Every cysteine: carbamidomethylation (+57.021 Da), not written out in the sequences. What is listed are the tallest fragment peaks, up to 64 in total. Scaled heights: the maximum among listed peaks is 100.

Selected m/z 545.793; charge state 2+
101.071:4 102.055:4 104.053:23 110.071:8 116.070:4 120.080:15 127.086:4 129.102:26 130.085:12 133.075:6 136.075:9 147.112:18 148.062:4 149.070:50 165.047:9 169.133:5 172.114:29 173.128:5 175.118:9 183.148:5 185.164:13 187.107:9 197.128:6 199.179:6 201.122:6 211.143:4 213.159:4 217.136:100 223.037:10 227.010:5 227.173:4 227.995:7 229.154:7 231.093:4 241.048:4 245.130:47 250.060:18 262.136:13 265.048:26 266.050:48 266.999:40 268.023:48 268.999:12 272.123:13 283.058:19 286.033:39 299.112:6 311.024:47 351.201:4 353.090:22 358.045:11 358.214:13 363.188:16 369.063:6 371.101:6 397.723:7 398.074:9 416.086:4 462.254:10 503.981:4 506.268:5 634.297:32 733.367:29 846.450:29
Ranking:
* MLLVGDVTDK (99%)
Formula: C47H83N11O16S
Calculated monoisotopic mass: 1089.5740 Da
Backbone bonds with an ion: 7 of 9
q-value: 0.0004
Protein: ribose-phosphate diphosphokinase (DASC09_036400, A0AAV5QP30)
Measured neutral mass: 1089.571 Da
Assigned peaks: Imm-M = 104.053, y1-H2O = 129.102, y1-NH3 = 130.085, y1 = 147.112, a2 = 217.136, b2 = 245.130, y2 = 262.136, int(VGD) = 272.123, b3 = 358.214, y3 = 363.188, y4 = 462.254, y6 = 634.297, y7 = 733.367, y8 = 846.450

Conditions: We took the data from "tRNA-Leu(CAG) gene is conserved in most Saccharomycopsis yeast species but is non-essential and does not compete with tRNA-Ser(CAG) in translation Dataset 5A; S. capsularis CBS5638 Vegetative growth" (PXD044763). The sample was sourced from Saccharomycopsis capsularis. Sample details: strain: CBS5638; material: cells; time: 3 days (vegetative growth); medium: YPD agar. Protease: trypsin. MS instrument: Q Exactive. Fragment m/z values are singly charged equivalents where a charge could be assigned, and as recorded otherwise.